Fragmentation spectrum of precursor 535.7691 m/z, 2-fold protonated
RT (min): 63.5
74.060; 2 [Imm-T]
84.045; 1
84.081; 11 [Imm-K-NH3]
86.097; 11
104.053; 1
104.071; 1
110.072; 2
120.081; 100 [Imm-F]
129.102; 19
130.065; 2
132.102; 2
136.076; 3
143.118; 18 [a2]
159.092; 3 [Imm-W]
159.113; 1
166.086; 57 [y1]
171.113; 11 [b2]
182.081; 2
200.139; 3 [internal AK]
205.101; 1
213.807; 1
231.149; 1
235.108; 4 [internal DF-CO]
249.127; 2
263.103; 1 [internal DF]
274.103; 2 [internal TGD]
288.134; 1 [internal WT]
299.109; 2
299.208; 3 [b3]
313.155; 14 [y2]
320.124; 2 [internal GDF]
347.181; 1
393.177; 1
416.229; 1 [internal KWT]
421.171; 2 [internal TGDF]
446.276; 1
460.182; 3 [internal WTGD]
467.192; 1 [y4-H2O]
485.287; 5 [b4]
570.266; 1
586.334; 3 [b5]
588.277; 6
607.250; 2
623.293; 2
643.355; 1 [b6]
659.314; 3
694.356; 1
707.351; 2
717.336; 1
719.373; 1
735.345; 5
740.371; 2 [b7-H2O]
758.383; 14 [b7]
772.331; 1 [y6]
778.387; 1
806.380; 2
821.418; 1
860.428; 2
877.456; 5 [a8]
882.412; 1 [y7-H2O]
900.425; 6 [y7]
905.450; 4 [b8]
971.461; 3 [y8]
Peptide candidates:
* VAKWTGDFF: confident, 99%
Modified residues: none
Formula: C53H71N11O13
Monoisotopic mass: 1069.5233 Da
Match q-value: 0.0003
Protein match: H(+)/Cl(-) exchange transporter 6 (CLCN6, P51797)
Location: 563-571
Precursor neutral mass: 1069.524 Da
Stretches of unproven order: none

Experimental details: Species in the dataset: Homo sapiens and Human immunodeficiency virus 1. The sample: strain: CD4.221-C*12:02; material: B lymphoblastoid cells; treatment: HIV-1 NL4-3 PolV472A infection; genotype: virus Pol V472A mutant; time: 3 days post infection; extract: HLA class I peptides (W6/32 immunoprecipitation); fraction: even fraction pool. No digest: the peptides were measured without adding a protease. Data were collected on Q Exactive HF.